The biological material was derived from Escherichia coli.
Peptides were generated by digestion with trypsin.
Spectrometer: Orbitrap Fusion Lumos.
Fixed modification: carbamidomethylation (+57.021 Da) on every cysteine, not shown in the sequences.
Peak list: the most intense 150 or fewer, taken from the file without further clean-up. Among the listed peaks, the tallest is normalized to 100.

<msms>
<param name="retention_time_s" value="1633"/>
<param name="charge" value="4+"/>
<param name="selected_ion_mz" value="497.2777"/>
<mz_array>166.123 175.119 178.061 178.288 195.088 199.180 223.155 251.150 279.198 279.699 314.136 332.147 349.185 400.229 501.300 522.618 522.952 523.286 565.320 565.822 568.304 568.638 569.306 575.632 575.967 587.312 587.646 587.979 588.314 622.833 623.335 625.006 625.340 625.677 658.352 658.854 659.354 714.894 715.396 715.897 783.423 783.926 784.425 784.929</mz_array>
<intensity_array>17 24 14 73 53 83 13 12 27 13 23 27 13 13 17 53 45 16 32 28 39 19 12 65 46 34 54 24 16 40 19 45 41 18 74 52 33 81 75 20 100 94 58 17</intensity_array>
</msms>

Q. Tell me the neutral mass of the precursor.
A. The m/z less the proton mass (1.00728), all multiplied by 4, is 1985.082 Da.

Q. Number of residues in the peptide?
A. Its length is 17 residues.

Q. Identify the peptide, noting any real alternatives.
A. LIGHHIADEQVTDILRR, secure

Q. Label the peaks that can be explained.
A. {"175.119": "y1", "279.198": "y4^2", "565.320": "y9^2", "622.833": "y10^2", "658.352": "y11^2", "714.894": "y12^2", "783.423": "y13^2", "522.618": "y13^3", "568.304": "y14^3", "587.312": "y15^3", "625.006": "y16^3", "199.180": "a2", "195.088": "internal-GH", "223.155": "internal-HI-CO", "251.150": "internal-HI", "332.147": "internal-GHH", "279.699": "y4^2 13C", "522.952": "y13^3 13C", "523.286": "y13^3 13C2", "565.822": "y9^2 13C", "568.638": "y14^3 13C", "587.646": "y15^3 13C", "587.979": "y15^3 13C2", "588.314": "y15^3 13C3", "623.335": "y10^2 13C", "625.340": "y16^3 13C", "625.677": "y16^3 13C2", "658.854": "y11^2 13C", "659.354": "y11^2 13C2", "715.396": "y12^2 13C", "715.897": "y12^2 13C2", "783.926": "y13^2 13C", "784.425": "y13^2 13C2", "784.929": "y13^2 13C3"}

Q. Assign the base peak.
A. What appears at m/z 783.423 is y13^2, namely the last 13 residues (HIADEQVTDILRR), charge 2+.